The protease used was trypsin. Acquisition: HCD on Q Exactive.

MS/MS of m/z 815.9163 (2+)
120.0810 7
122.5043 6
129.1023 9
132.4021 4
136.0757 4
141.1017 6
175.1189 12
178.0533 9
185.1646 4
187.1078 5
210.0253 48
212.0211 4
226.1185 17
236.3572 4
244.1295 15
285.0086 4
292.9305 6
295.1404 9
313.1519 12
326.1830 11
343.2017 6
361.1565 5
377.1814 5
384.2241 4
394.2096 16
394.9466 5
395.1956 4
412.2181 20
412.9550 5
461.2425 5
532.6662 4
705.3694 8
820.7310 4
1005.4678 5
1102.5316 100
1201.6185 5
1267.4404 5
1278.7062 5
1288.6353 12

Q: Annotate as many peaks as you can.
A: 1102.5316 y11; 412.2181 b5-H2O; 226.1185 b3-H2O; 244.1295 b3; 1288.6353 y13; 175.1189 y1; 705.3694 y7; 343.2017 b4; 1005.4678 y10; 461.2425 y5; 1201.6185 y12; 187.1078 int(SV)

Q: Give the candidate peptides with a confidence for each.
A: GSVVSVPANDIMGGATR [0.99]